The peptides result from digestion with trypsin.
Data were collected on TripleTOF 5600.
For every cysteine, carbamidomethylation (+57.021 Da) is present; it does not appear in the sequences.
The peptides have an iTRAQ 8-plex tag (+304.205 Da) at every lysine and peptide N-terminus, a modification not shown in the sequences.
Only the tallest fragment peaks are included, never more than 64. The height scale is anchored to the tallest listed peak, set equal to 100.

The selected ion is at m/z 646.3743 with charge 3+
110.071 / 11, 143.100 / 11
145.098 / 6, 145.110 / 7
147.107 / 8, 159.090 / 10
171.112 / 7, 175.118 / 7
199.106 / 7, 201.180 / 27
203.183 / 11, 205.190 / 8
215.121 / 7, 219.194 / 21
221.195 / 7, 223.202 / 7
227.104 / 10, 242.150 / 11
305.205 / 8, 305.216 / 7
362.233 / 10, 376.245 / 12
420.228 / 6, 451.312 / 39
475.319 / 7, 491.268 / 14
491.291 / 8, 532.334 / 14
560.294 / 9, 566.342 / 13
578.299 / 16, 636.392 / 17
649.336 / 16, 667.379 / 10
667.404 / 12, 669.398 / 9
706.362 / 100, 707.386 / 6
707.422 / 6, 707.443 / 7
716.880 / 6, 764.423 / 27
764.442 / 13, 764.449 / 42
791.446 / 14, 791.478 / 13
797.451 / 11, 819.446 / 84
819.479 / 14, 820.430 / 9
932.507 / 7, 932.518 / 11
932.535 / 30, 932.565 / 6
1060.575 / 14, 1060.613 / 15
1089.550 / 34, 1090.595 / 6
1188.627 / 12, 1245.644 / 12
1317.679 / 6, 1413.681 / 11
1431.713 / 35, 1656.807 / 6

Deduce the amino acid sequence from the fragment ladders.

A neutral mass of 1936.101 Da follows from the precursor at m/z 646.3743 with charge 3+.

Stepping through the y ions from the C-terminus, beginning from water plus a proton (19.018):
y1 451.312: +432.294 = K(+304.21)
y2 566.342: +115.030 = D
y3 667.404: +101.062 = T
y4 764.442: +97.038 = P
Going from the last y ion to the whole peptide (MH+): 1172.67 = an open gap

Start at 1.007 (a proton) and follow the b series from the N-terminus:
b1 362.233: +361.226 = G with the terminal +304.21
b2 491.268: +129.035 = E
b3 578.299: +87.031 = S
b4 649.336: +71.037 = A
b5 706.362: +57.026 = G
b6 819.446: +113.084 = L/I
b7 932.535: +113.089 = L/I
b8 1060.575: +128.040 = Q

Across the two ladders, b 1060.575 to the complement of y 764.442: 113.10 = L/I

The match is GESAGLLQLPTDK (calculated mass 1936.109 Da). Telling L from I takes more than these masses.

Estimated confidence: very strong, 99%
Peak labels: {"int AGL": 242.150, "b1": 362.233, "y1": 451.312, "b2": 491.268, "b3-H2O": 560.294, "y2": 566.342, "b3": 578.299, "y9-NH3^2": 636.392, "b4": 649.336, "y3": 667.404, "b5": 706.362, "y4": 764.442, "a6": 791.446, "b6": 819.446, "b7": 932.535, "b8": 1060.575}
Further peaks fit a co-eluting peptide: AVGHAGYEVGADVSGVVAGGAK, charge 4, m/z 645.60; its peaks: b3 532.334, b4 669.398, b6 797.451, b8 1089.550, b9 1188.627, b10 1245.644, b12 1431.713